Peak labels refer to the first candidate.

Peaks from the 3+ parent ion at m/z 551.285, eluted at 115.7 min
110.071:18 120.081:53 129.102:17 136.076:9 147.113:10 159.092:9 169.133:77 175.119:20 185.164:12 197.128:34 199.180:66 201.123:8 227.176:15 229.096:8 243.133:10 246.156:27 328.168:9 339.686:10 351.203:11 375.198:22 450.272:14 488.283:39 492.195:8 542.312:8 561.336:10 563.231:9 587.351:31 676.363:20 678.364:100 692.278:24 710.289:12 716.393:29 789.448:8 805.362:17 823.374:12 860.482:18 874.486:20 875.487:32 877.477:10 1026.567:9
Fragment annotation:
175.119 y(1) +R
246.156 y(2) +A
375.198 y(3) +E
488.283 y(4) +L
587.351 y(5) +V
716.393 y(6) +E
710.289 b(6)
823.374 b(7) +L
492.195 b(4)-H2O
563.231 b(5)-H2O
692.278 b(6)-H2O
805.362 b(7)-H2O
110.071 imm H
159.092 imm W
Putative peptide: EWGHAELLEVLEAR
How sure: very high
PTMs: none | Theoretical neutral mass: 1650.8366 Da | Share of listed intensity explained: 32% | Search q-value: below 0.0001 | Measured neutral mass: 1650.833 Da

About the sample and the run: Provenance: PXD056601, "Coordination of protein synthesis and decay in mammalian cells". Sample: Mus musculus. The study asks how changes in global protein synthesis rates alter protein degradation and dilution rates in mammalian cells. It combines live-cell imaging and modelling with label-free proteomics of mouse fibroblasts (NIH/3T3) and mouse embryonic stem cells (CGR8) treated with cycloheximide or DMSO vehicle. Digestion protease: trypsin. Mass spectrometer: Orbitrap Exploris 480. Fragmentation method: HCD.